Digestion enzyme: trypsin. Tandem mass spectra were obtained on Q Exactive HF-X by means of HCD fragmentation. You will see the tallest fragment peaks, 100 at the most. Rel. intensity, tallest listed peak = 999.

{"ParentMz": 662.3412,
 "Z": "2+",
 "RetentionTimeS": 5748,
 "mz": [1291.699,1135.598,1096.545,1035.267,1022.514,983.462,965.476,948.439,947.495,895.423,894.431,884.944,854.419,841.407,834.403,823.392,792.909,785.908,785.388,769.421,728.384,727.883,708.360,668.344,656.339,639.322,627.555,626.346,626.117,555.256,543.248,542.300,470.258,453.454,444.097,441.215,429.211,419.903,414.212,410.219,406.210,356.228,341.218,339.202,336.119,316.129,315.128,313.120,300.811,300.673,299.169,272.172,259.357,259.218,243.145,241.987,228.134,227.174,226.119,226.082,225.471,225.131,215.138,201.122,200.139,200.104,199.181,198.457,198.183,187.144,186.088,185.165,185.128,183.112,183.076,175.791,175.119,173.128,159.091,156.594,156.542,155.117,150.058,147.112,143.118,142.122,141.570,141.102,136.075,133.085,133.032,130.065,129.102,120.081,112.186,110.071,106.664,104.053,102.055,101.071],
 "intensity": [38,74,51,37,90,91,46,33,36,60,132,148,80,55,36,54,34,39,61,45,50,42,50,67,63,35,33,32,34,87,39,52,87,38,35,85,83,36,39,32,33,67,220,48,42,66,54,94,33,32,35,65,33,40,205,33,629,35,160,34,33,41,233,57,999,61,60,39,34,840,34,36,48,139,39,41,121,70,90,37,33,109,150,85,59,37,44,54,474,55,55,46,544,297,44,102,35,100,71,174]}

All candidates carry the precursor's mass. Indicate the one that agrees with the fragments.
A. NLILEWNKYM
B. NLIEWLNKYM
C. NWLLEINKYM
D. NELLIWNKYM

Answer: B
How many b and y ions match? 9 for A, 13 for B, 8 for C and 7 for D.

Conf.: high, 99%
Fragment ions: 102.055 [immonium E], 104.053 [immonium M], 136.075 [immonium Y], 150.058 [y1], 159.091 [immonium W], 200.139 [a2], 228.134 [b2], 313.120 [y2], 341.218 [b3], 356.228 [internal LNK], 406.210 [internal NKY], 414.212 [internal WLN], 429.211 [internal IEW], 441.215 [y3], 470.258 [b4], 555.256 [y4], 656.339 [b5], 668.344 [y5], 769.421 [b6], 854.419 [y6], 983.462 [y7], 1096.545 [y8]
Likely also present: TIAQDYGVLKADEGISFR, charge 3, m/z 661.68; its peaks: 175.119 [y1], 215.138 [b2], 708.360 [y6], 823.392 [y7], 894.431 [y8], 1135.598 [y10], 1291.699 [y12]